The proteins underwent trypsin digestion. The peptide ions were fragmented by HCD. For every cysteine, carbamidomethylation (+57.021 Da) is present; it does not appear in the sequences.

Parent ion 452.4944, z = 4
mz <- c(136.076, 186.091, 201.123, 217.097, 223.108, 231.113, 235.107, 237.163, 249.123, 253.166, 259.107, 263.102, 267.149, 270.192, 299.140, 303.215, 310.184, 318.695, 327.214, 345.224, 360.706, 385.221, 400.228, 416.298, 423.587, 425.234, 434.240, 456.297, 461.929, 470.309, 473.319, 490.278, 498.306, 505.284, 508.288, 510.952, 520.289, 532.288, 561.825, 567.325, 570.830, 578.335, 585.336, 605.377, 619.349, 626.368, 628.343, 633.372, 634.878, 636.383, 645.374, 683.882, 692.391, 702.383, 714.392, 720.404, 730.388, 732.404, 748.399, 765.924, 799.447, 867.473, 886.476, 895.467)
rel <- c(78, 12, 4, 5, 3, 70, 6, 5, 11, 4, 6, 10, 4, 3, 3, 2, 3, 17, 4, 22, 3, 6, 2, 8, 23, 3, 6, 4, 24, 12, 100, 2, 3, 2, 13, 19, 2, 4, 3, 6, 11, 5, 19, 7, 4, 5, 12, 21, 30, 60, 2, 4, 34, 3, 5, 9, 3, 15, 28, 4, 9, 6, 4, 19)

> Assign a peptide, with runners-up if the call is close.
EFFDLRLSYYGLRK, confident, 99%

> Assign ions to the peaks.
imm. Y at 136.076, internal LS at 201.123, internal FD-28 at 235.107, y4(2+) at 237.163, a2 at 249.123, b2-18 at 259.107, internal FD at 263.102, internal LR at 270.192, y2 at 303.215, y5-17(2+) at 310.184, y5(2+) at 318.695, internal GLR at 327.214, internal DLR at 385.221, y6(2+) at 400.228, y3 at 416.298, y10(3+) at 423.587, y4-17 at 456.297, y11(3+) at 461.929, internal LRLS at 470.309, y4 at 473.319, internal YGLR at 490.278, internal DLRL at 498.306, y12(3+) at 510.952, internal RLSY at 520.289, internal FDLR at 532.288, y9(2+) at 578.335, y10-17(2+) at 626.368, y10(2+) at 634.878, y5 at 636.383, y11-17(2+) at 683.882, y11(2+) at 692.391, y12(2+) at 765.924, y6 at 799.447, y7 at 886.476

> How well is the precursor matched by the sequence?
The m/z should be 452.4939 in theory, so the error is +1.1 ppm.

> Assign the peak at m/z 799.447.
At m/z 799.447 the ion is y6, which denotes the last 6 residues (YYGLRK), charge 1+.

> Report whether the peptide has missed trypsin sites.
Yes, 2; the enzyme did not cut after R6 and R13.